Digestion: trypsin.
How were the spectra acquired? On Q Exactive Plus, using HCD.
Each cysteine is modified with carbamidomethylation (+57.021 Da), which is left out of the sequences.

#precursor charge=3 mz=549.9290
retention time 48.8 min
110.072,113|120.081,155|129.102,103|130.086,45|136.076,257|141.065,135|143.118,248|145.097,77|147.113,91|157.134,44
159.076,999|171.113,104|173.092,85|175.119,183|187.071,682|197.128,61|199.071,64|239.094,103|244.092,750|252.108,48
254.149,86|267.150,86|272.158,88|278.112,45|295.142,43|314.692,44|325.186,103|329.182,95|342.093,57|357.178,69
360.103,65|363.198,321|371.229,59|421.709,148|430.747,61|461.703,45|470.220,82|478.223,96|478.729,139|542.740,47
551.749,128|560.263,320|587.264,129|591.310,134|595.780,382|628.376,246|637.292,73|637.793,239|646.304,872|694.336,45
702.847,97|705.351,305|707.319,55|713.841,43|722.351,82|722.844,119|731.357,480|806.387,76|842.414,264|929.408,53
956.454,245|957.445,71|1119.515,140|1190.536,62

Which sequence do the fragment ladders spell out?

The uncharged mass of the precursor at m/z 549.9290 (3+) is 1646.765 Da.

y ions: C-terminus first, starting mass water plus a proton (19.018):
y1 175.119: +156.101 = R
y3 363.198: +188.079 = perhaps G + M, or S + T (order unknown)
y4 478.223: +115.025 = D
y5 591.310: +113.087 = L/I
y6 705.351: +114.041 = N
y7 842.414: +137.063 = H
y8 956.454: +114.040 = N
y9 1119.515: +163.061 = Y
Between the last y ion and the whole peptide (MH+): 528.26 = an unresolved gap

With a proton (1.007) as the starting point, the b ladder from the N-terminus reads:
b 187.071: +186.064 = perhaps W, or A + D, or E + G (order unknown)
b 244.092: +57.021 = G
b 357.178: +113.086 = L/I

From b 357.178, y 1119.515 and the neutral mass: 172.09 = perhaps A + T (order unknown)

That gives <186.064>GL<172.09>YNHNLD<188.079>R; these steps do not settle the rest. Leu and Ile weigh the same, so both are written L.

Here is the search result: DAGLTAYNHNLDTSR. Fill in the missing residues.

- DA: calculated 186.064, observed 186.064
- TA: calculated 172.085, observed 172.09
- TS: calculated 188.080, observed 188.079
Peptide mass: 1646.765 Da (calculated).

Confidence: very strong
Identified fragments: 175.12 -> y1 +R, 363.20 -> y3 +TS, 478.22 -> y4 +D, 591.31 -> y5 +L, 705.35 -> y6 +N, 842.41 -> y7 +H, 421.71 -> y7(2+), 956.45 -> y8 +N, 478.73 -> y8(2+), 1119.52 -> y9 +Y, 560.26 -> y9(2+), 595.78 -> y10(2+) +A, 646.30 -> y11(2+) +T, 702.85 -> y12(2+) +L, 731.36 -> y13(2+) +G, 187.07 -> b2 +DA, 244.09 -> b3 +G, 357.18 -> b4 +L, 470.22 -> y8-17(2+), 551.75 -> y9-17(2+), 587.26 -> y10-17(2+), 637.79 -> y11-17(2+), 694.34 -> y12-17(2+), 722.35 -> y13-18(2+), 722.84 -> y13-17(2+), 159.08 -> a2, 329.18 -> a4, 143.12 -> int GL-28, 145.10 -> int TA-28, 171.11 -> int GL, 173.09 -> int TA, 252.11 -> int NH, 254.15 -> int GLT-18, 272.16 -> int GLT, 278.11 -> int YN, 110.07 -> imm. H, 136.08 -> imm. Y